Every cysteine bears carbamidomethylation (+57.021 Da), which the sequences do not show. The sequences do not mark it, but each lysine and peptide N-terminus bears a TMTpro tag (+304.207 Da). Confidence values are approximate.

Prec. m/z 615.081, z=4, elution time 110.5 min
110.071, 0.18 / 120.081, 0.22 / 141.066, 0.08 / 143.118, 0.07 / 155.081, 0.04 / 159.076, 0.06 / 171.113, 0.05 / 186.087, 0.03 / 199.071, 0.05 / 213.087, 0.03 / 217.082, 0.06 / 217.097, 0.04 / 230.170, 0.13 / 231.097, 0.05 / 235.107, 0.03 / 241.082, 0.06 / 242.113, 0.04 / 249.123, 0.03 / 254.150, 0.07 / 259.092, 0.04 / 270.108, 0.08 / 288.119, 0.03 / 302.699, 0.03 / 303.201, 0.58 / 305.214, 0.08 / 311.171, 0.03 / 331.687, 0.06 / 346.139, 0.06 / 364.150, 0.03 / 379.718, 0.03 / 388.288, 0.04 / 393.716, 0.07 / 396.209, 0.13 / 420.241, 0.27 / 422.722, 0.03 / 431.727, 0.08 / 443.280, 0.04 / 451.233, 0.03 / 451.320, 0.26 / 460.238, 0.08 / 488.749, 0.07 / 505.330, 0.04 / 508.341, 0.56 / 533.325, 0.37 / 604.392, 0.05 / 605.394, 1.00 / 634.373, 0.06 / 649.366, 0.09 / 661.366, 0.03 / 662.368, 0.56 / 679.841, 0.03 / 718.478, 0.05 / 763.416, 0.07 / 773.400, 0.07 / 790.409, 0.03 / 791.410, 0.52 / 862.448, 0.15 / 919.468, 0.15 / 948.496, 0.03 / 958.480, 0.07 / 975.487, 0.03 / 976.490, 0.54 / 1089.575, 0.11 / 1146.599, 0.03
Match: DLEEAGGLGTEFSELPGK (near certain, 99%)
Modified residues: only the fixed ones | Chemical formula: C96[13C]14H175N21[15N]4O37 | Backbone bonds with an ion: 13 of 17 | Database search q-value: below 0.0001 | Species: Homo sapiens
Annotation:
605.394 → y3
303.201 → y3^2+
508.341 → y2
662.368 → b3
976.490 → b7
791.410 → b4
533.325 → b2
420.241 → b1
451.320 → y1
120.081 → imm. F
862.448 → b5
919.468 → b6
1089.575 → b8
270.108 → internal-GTE-H2O
141.066 → internal-GT-H2O
305.214 → whole tag
773.400 → b4-H2O
763.416 → a4
958.480 → b7-H2O
143.118 → internal-GL-CO
159.076 → internal-GT
241.082 → internal-EE-H2O
346.139 → internal-EFS-H2O
217.082 → internal-SE
634.373 → a3
718.478 → y4
231.097 → internal-TE
199.071 → internal-SE-H2O
171.113 → internal-GL
155.081 → internal-PG
505.330 → a2
259.092 → internal-EE
217.097 → internal-FS-H2O
213.087 → internal-TE-H2O
948.496 → a7
235.107 → internal-FS
288.119 → internal-GTE
1146.599 → b9
186.087 → internal-AGG
364.150 → internal-EFS

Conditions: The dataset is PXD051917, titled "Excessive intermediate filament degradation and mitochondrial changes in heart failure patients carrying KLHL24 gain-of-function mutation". Taxonomy: Homo sapiens. The proteins had been digested by trypsin. The peptide ions were fragmented by HCD; the mass spectrometer was Orbitrap Exploris 480.